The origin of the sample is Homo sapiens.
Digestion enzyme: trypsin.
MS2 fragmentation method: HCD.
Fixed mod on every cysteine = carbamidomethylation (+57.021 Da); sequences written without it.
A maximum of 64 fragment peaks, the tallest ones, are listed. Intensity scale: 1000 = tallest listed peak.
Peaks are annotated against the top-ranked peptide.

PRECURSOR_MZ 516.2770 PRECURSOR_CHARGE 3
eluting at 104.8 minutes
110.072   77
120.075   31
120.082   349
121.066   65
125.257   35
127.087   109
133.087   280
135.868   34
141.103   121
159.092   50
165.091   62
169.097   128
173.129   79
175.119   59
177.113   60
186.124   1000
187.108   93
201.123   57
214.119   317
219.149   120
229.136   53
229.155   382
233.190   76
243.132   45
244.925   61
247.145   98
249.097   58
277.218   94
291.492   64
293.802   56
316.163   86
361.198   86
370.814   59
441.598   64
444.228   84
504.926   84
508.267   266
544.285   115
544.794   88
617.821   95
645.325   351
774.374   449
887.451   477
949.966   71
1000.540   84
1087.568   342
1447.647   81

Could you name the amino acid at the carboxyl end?
Residue: arginine (R).

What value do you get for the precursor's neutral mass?
By the relation M = (m/z − 1.00728) × 3, M is 1545.809 Da.

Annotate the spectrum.
110.07 = imm. H, 120.08 = imm. F, 159.09 = imm. W, 173.13 = internal-SI-CO, 175.12 = y1, 186.12 = a2, 201.12 = internal-SI, 214.12 = b2, 219.15 = internal-VF-CO, 243.13 = internal-IE, 247.15 = internal-VF, 361.20 = y2, 444.23 = y6++, 508.27 = y3, 544.29 = y8++, 617.82 = y9++, 645.33 = y4, 774.37 = y5, 887.45 = y6, 1000.54 = y7, 1087.57 = y8

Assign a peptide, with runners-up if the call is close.
1) NVVFSIIEHFWR, almost certain